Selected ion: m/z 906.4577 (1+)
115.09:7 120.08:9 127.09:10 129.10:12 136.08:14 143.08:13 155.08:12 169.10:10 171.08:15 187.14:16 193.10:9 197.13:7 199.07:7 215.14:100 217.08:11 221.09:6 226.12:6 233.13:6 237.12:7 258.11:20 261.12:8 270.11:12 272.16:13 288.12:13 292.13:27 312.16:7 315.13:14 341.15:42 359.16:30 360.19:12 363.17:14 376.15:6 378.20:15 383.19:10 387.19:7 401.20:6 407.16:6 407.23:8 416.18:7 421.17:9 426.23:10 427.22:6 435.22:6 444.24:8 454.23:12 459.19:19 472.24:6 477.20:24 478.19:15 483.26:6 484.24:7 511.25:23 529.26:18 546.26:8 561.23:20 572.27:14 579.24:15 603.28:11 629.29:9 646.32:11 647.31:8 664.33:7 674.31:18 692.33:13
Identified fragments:
ion	m/z
a2+	115.09
imm Y	136.08
b2+	143.08
y2-H2O+	197.13
y2+	215.14
b3+	258.11
internal ADT-H2O	270.11
internal TIG	272.16
internal ADT	288.12
b4-H2O+	341.15
b4+	359.16
y3-H2O+	360.19
y3+	378.20
internal DTIG	387.19
internal ADTI	401.20
y4+	435.22
a5+	444.24
b5-H2O+	454.23
b5+	472.24
b6-H2O+	511.25
b6+	529.26
a7+	664.33
b7-H2O+	674.31
b7+	692.33
Best match: AADTIGYPV
Match confidence: 0.99
Modified residues: none
Chemical formula: C41H63N9O14
Monoisotopic mass: 905.4494 Da
Error: +1.1 ppm
Backbone bonds with an ion: 6 of 8
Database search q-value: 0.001
Protein match: Carbamoyl-phosphate synthase [ammonia], mitochondrial (CPS1, P31327)
Location: 576-584
Organism: Homo sapiens
Neutral mass: 905.450 Da

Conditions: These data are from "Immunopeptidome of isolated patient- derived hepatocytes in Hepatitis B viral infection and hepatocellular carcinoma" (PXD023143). Origin (species): Homo sapiens. Digestion enzyme: none used. Spectra from Orbitrap Fusion Lumos, fragmentation method HCD.